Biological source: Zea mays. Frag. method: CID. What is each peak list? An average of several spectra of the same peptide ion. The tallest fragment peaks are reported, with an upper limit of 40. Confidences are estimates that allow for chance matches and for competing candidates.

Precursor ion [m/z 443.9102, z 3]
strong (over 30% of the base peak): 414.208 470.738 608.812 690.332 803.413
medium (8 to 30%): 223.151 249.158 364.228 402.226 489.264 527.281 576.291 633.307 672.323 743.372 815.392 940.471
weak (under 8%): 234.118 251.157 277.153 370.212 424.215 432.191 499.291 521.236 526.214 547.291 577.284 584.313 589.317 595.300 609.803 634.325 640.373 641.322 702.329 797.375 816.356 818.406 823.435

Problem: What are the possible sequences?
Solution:
* LYLHIGGSSPSAK 0.99

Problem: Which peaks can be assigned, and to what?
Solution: 249.158 a(2)+, 277.153 b(2)+, 364.228 int LHI, 402.226 y(4)+, 414.208 int YLH, 470.738 y(10)++, 489.264 y(5)+, 576.291 y(6)+, 577.284 y(6)+ M+1, 608.812 y(12)++, 633.307 y(7)+, 640.373 b(5)+, 672.323 y(8)-H2O+, 690.332 y(8)+, 803.413 y(9)+, 823.435 b(8)-H2O+, 940.471 y(10)+

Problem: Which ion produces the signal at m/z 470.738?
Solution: The ion y(10)++ gives the peak at m/z 470.738; it corresponds to the last 10 residues (HIGGSSPSAK), charge 2+.

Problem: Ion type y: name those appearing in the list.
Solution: y4, y5, y6, y7, y8, y9, y10 and y12.

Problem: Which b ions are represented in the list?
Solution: b2 and b5.